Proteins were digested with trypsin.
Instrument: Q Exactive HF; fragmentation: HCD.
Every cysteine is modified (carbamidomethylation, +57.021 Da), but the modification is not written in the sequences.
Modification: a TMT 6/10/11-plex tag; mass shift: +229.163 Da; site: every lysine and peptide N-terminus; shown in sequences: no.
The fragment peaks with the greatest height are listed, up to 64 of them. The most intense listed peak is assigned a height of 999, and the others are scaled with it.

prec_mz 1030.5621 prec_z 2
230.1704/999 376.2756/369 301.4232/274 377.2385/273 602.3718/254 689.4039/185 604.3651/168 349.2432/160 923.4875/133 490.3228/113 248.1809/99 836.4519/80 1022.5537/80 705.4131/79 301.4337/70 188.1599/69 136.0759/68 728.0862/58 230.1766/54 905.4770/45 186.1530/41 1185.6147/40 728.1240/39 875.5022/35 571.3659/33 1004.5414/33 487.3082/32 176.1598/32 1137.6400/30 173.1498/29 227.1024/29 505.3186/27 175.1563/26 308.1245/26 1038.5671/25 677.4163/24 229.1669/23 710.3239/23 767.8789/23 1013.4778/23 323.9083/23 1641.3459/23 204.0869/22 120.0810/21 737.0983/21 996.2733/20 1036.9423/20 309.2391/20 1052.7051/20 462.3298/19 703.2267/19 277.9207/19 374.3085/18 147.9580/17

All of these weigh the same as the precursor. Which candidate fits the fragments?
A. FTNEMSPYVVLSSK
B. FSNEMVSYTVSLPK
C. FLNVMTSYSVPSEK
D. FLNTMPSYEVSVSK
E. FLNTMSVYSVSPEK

E
Looking at matched b and y ions, we get 2 for A, 2 for B, 10 for C, 6 for D and 15 for E.

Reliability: very strong
Annotated peaks:
mz,ion
120.0810,imm(F)
136.0759,imm(Y)
227.1024,int PE
230.1704,cleaved tag
349.2432,a1+
376.2756,y1+
377.2385,b1+
462.3298,a2+
487.3082,y2-H2O+
490.3228,b2+
505.3186,y2+
602.3718,y3+
604.3651,b3+
677.4163,a4+
689.4039,y4+
705.4131,b4+
836.4519,b5+
875.5022,y6+
905.4770,b6-H2O+
923.4875,b6+
1004.5414,b7-H2O+
1022.5537,b7+
1038.5671,y7+
1137.6400,y8+
1185.6147,b8+